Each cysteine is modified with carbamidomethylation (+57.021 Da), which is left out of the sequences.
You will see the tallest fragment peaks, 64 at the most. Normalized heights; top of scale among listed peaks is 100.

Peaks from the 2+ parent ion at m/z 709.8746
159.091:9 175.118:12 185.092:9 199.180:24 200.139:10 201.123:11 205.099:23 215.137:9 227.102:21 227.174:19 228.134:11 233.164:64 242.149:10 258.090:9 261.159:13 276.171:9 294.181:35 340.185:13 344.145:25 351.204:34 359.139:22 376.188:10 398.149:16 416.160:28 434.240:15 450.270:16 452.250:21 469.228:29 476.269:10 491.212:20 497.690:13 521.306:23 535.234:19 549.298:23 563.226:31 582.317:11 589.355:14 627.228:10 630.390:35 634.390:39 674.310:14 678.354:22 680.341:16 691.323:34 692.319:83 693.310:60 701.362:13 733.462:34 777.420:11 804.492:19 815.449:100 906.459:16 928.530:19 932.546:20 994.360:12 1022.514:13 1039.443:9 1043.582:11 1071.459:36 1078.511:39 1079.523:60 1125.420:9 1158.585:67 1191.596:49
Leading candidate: FLDDLPELEISK
Probability correct: 0.99
Modified residues: none; Matched intensity: 25%; Bonds covered: 6 of 11; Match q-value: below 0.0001; Source protein: AAA+ ATPase domain-containing protein (g.12334, A0A1B6F3E5); Observed mass: 1417.735 Da
Identified fragments:
y7	815.449
y10	1158.585
a2	233.164
int PELE	469.228
int LDD	344.145
b4	491.212
y8	928.530
y5	589.355
int LPE	340.185
b2	261.159
y4	476.269
b3	376.188
Likely interfering peptide: TM[Oxidation]MYQHADMAGAAVIAGVFK [z=3] - y2 294.181, y4 450.270, y5 521.306, y6 634.390, y7 733.462, y8 804.492, b9 1125.420

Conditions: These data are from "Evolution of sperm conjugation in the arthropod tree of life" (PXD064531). Sample conditions: organism: Cuerna striata; material: spermatostyles (pooled from several males); extract: SDS-PAGE gel slice, in-gel tryptic digest; fraction: gel slice 2. Proteolysis: trypsin. The instrument in this experiment was Orbitrap Fusion Lumos.